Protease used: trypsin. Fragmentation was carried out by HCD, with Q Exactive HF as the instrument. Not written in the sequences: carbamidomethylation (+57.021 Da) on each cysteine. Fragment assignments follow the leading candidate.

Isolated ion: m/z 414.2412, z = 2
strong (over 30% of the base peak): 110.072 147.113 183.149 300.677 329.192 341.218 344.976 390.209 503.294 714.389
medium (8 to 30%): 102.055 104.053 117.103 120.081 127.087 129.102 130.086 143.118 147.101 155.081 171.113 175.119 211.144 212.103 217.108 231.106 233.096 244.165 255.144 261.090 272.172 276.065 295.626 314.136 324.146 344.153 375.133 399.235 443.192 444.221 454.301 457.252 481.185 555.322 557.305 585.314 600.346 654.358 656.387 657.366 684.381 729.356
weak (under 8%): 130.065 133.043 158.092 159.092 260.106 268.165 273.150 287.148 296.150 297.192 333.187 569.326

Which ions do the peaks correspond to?
y1+ +R at 175.119; y3+ +SA at 333.187; y4+ +G at 390.209; y5+ +L at 503.294; y6+ +P at 600.346; y6++ at 300.677; y7+ +G at 657.366; y8+ +G at 714.389; b2+ +LG at 171.113; y1-NH3+ at 158.092; a2+ at 143.118; int(GGP) at 212.103; int(GPL) at 268.165

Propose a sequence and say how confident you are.
LGGPLGSAR
ID confidence: 99%
Next best: nothing close

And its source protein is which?
Intraflagellar transport protein 122 homolog (IFT122, H9CTG6), residues 1209 to 1217.

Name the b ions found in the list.
b2.

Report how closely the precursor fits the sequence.
m/z (calc) = 414.2403; error = +2.1 ppm.

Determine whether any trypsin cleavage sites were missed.
None were missed.